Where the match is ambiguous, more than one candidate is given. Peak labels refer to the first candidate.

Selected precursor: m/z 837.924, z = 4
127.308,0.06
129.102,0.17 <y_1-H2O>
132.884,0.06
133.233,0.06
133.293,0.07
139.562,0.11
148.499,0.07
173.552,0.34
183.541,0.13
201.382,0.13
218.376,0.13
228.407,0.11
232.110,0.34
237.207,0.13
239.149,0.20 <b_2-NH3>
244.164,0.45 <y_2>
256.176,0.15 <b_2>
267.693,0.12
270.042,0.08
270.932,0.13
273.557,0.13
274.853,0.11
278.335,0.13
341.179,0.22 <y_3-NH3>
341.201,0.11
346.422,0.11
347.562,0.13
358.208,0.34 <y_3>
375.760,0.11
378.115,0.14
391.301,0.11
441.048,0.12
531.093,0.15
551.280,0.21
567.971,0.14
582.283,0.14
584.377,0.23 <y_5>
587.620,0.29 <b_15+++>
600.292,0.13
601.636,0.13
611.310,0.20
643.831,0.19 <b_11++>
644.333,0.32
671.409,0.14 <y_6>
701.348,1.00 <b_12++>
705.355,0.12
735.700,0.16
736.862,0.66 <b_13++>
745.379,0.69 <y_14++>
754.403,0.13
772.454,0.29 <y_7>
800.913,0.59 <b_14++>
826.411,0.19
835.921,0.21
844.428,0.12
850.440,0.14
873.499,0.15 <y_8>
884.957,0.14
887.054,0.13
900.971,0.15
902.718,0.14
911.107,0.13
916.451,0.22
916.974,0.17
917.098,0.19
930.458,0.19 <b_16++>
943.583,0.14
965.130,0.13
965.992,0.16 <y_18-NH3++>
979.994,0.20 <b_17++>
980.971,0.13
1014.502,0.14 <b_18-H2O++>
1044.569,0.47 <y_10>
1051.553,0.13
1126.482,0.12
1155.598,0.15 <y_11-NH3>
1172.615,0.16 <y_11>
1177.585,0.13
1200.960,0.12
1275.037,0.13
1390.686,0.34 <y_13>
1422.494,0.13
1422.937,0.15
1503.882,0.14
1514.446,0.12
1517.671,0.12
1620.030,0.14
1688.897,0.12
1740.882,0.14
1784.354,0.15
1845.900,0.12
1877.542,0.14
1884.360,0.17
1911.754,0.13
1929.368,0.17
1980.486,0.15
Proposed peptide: VRPFNARETSQDAKC[Carbamidomethyl]VVSMQGNTTSIINPK
Confidence: high
Competing matches: nothing close
Formula: C140H234N44O47S2; Matched intensity: 43%; Backbone bonds with an ion: 16 of 29; Source protein: Kinesin-like protein KIF1C (KIF1C, O43896); Location: 12-41; Taxon: Homo sapiens; Observed mass: 3347.667 Da

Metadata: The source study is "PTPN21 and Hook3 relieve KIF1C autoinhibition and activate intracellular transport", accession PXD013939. Organism of origin: Homo sapiens. The enzyme used for digestion was trypsin. The measurements were made on Orbitrap Fusion.